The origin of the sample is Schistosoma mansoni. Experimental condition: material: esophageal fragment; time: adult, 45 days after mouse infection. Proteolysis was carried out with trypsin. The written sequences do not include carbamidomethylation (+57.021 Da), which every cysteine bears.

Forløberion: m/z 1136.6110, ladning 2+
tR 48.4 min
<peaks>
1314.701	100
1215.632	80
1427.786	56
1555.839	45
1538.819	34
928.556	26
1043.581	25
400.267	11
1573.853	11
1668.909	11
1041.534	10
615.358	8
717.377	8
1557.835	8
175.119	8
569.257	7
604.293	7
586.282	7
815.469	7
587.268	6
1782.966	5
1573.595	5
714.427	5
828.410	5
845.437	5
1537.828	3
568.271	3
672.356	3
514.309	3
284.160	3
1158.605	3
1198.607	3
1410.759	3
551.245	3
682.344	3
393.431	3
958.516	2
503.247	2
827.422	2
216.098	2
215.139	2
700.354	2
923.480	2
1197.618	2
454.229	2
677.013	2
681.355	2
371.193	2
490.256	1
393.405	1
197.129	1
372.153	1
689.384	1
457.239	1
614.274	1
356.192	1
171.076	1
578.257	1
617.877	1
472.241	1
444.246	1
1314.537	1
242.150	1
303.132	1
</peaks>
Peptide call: LTSSTNIQIVGDDLTVTNPKR (0.99)
Precursor error: +0.2 ppm
Bond coverage: 16 of 20
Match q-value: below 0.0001
Measured neutral mass: 2271.207 Da
Order not fixed by the main ion series: L1-T2, S3-T5, P19-K20
Identified fragments: 175.12 (y1 +R); 400.27 (y3 +PK); 514.31 (y4 +N); 615.36 (y5 +T); 714.43 (y6 +V); 815.47 (y7 +T); 928.56 (y8 +L); 1043.58 (y9 +D); 1158.61 (y10 +D); 1215.63 (y11 +G); 1314.70 (y12 +V); 1427.79 (y13 +I); 1555.84 (y14 +Q); 1668.91 (y15 +I); 1782.97 (y16 +N); 215.14 (b2 +LT); 490.26 (b5 +SST); 604.29 (b6 +N); 717.38 (b7 +I); 845.44 (b8 +Q); 958.52 (b9 +I); 1197.62 (y11-18); 1198.61 (y11-17); 1410.76 (y13-17); 1537.83 (y14-18); 1538.82 (y14-17); 197.13 (b2-18); 284.16 (b3-18); 371.19 (b4-18); 472.24 (b5-18); 586.28 (b6-18); 587.27 (b6-17); 700.35 (b7-17); 827.42 (b8-18); 828.41 (b8-17); 689.38 (a7); 216.10 (internal TN); 242.15 (internal IQ); 303.13 (internal STN); 356.19 (internal NIQ); 457.24 (internal TNIQ)